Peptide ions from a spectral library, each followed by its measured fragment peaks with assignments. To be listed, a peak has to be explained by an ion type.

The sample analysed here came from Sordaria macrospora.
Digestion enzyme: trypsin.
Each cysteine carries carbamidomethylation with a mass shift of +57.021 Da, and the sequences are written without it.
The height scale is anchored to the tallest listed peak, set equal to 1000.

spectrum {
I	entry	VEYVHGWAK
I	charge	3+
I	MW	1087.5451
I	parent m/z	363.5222
84.045;68 immonium E-H2O
84.081;444 immonium K-NH3
102.055;137 immonium E
110.071;425 immonium H
129.102;402 y1-H2O
130.086;306 y1-NH3
136.076;452 immonium Y
147.113;400 y1
195.088;87 internal HG
201.123;319 a2
218.149;160 y2
229.118;99 b2
237.134;69 internal VH
244.108;49 internal GW
265.118;377 internal EY-CO
275.102;51 internal EY-H2O
293.113;160 internal EY
294.154;27 internal VHG
315.144;35 internal GWA
349.192;71 y6^2
381.166;130 internal HGW
400.200;50 internal YVH
404.229;116 y3
430.722;57 y7^2
452.202;155 internal HGWA
461.250;486 y4
480.235;28 internal VHGW
486.238;141 y8-H2O^2
495.244;23 y8^2
598.310;1000 y5
697.376;177 y6
}
Conf.: 99%